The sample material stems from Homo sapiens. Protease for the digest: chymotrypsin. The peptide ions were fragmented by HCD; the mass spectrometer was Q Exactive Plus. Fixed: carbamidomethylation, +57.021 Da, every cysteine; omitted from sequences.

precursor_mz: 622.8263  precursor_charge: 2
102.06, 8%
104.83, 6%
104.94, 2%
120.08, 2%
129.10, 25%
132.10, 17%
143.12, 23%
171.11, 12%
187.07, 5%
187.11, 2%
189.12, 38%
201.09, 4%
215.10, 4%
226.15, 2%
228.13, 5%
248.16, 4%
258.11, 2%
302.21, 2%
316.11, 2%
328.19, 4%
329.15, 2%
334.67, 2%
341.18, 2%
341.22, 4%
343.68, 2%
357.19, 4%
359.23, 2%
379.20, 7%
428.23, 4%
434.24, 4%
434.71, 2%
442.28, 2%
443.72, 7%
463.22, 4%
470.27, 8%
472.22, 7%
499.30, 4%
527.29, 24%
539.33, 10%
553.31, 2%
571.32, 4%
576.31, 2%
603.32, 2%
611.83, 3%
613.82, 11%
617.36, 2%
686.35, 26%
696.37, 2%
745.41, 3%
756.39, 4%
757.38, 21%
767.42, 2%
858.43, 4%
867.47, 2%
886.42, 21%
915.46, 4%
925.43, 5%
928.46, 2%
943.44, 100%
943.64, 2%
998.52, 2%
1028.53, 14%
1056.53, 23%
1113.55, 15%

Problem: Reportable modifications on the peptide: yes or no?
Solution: The answer is no.

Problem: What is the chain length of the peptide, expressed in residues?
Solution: Residue count: 12.

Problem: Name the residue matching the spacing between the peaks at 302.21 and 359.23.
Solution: The difference is 57.02, which corresponds to glycine (G), residue mass 57.02.

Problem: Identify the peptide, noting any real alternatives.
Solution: RAEITDAEGLGL
Confidence in the match: 0.99

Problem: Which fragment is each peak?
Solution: 102.06: Imm-E, 132.10: y1, 171.11: y2-H2O, 187.07: internal-DA, 189.12: y2, 201.09: internal-AE, 228.13: internal-GLG, 258.11: internal-AEG, 302.21: y3, 316.11: internal-DAE, 334.67: b6-H2O++, 341.22: y4-H2O, 343.68: b6++, 357.19: b3, 359.23: y4, 379.20: b7++, 434.71: b8-H2O++, 442.28: a4, 443.72: b8++, 463.22: b9-H2O++, 470.27: b4, 472.22: b9++, 553.31: b5-H2O, 571.32: b5, 613.82: parent-H2O++, 686.35: b6, 757.38: b7, 858.43: a8, 886.42: b8, 925.43: b9-H2O, 943.44: b9, 1028.53: a10, 1056.53: b10, 1113.55: b11